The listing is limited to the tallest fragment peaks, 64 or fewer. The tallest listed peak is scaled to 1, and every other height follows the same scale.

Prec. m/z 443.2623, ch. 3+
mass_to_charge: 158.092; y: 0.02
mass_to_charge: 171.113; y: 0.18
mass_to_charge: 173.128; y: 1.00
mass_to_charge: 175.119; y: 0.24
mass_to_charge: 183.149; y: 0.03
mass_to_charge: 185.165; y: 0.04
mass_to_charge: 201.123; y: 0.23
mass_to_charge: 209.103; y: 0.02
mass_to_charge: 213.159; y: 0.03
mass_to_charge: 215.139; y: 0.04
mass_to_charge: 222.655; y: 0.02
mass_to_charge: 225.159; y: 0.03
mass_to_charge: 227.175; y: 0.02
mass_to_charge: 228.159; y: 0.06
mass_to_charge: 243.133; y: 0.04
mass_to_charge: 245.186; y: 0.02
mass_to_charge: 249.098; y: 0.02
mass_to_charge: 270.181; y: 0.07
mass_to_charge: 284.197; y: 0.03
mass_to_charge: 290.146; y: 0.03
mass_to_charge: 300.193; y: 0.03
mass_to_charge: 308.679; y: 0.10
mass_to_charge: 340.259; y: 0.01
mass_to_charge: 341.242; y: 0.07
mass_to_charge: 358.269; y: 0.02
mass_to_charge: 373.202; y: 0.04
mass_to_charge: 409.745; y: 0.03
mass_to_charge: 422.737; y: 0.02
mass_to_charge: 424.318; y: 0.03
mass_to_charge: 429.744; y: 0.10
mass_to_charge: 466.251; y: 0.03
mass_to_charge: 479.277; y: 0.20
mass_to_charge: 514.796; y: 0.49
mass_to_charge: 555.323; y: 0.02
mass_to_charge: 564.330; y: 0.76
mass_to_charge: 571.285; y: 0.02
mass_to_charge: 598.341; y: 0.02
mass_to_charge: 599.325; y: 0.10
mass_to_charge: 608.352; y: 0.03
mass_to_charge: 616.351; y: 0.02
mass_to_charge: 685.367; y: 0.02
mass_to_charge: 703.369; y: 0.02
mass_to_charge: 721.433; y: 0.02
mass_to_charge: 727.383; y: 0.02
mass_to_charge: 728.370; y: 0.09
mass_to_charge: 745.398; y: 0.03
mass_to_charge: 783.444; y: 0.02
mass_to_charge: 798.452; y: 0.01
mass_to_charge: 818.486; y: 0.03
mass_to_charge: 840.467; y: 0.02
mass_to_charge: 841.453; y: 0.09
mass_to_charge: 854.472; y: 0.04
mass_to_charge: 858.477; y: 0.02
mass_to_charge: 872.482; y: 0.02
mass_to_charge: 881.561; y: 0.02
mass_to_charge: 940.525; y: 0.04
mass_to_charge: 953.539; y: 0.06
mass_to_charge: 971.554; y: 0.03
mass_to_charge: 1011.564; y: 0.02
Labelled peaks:
175.119: y1+
290.146: y2+
616.351: y5+
308.679: y5++
745.398: y6+
373.202: y6++
858.477: y7+
429.744: y7++
479.277: y8++
514.796: y9++
564.330: y10++
201.123: b2+
300.193: b3+
158.092: y1-NH3+
598.341: y5-H2O+
599.325: y5-NH3+
727.383: y6-H2O+
728.370: y6-NH3+
840.467: y7-H2O+
841.453: y7-NH3+
940.525: y8-NH3+
1011.564: y9-NH3+
555.323: y10-H2O++
173.128: a2+
171.113: int VA
185.165: int IV-CO
213.159: int IV
215.139: int LE-CO
243.133: int LE
270.181: int VAV
284.197: int IVA
Putative peptide: SIVAVLEGLRDR
Reliability: high, 99%
Modified residues: none
Bonds covered: 8 of 11
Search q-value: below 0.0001
Species: Ruegeria pomeroyi
Measured neutral mass: 1326.765 Da
Order not fixed by the main ion series: S1-I2, G8-R10

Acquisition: Species in the dataset: Alteromonas macleodii and Ruegeria pomeroyi DSS-3. Sample details: strain: DSS-3; material: cells; medium: glucose + acetate. Protease: trypsin. Instrument used: Orbitrap Fusion.